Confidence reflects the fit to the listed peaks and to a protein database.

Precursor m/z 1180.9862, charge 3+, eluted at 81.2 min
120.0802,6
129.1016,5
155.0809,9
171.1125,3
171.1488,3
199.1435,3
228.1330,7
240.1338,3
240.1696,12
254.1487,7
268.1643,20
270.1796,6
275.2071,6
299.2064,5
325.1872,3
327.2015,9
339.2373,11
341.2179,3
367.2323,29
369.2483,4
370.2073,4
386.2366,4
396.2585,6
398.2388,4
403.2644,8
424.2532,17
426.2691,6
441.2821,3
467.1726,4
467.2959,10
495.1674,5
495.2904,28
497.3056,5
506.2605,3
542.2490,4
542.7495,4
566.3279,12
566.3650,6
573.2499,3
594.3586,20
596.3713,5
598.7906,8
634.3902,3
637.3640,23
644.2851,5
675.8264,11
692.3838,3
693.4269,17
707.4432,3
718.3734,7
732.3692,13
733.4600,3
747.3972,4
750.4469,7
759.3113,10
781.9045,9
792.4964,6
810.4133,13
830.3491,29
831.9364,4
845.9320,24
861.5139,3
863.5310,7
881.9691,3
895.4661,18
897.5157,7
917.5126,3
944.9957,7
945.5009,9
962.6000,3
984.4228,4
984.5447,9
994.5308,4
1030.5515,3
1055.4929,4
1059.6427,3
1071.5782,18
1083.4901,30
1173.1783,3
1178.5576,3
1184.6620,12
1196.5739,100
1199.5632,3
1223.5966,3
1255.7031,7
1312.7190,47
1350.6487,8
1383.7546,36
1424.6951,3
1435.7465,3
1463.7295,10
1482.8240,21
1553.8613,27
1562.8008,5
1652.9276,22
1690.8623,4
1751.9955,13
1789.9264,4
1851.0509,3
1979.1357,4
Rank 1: KEGEEADAPGVIPGIVGAVVVAVAGAISSFIAYQKK - firm, 99%
Precursor error: +3.6 ppm
Matched intensity: 81%
Observed mass: 3539.937 Da
Matched peaks:
120.0802  Imm-F
129.1016  y1-18
155.0809  int PG
171.1125  int GI
171.1488  int VV-28
199.1435  int VV
228.1330  int VGA
240.1338  b2-18
254.1487  int PGV
268.1643  int IPG
270.1796  int GVI
275.2071  y2
325.1872  int APGV
327.2015  int GIVG
341.2179  int IVGA
367.2323  int PGVI
369.2483  int AVVV
386.2366  y3-17
403.2644  y3
424.2532  int PGIVG
495.2904  int PGIVGA
542.2490  b11^2
542.7495  b11^2 isotope
566.3279  y4
573.2499  b5
598.7906  b12^2
637.3640  y5
644.2851  b6
675.8264  b14^2
692.3838  y13^2
732.3692  b15^2
750.4469  y6
759.3113  b7
781.9045  b16^2
810.4133  b17^2
830.3491  b8
845.9320  b18^2
895.4661  b19^2
897.5157  y7
944.9957  b20^2
945.5009  b20^2 isotope
984.4228  b10
984.5447  y8
994.5308  b21^2
1055.4929  a11
1071.5782  y9
1083.4901  b11
1173.1783  y24^2
1178.5576  b12-18
1184.6620  y10
1196.5739  b12
1255.7031  y11
1312.7190  y12
1350.6487  b14
1383.7546  y13
1463.7295  b15
1482.8240  y14
1553.8613  y15
1562.8008  b16
1652.9276  y16
1690.8623  b18
1751.9955  y17
1789.9264  b19
1851.0509  y18
1979.1357  y20

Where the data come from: The sample derives from Homo sapiens. Sample details: clinical group: histologically normal; time: fetal; material: testis; extract: basic reversed-phase peptide fractionation; method: basic reversed-phase fractionation, LTQ Orbitrap Elite; fraction: 07. The proteins had been digested by trypsin. Method used for fragmentation: HCD.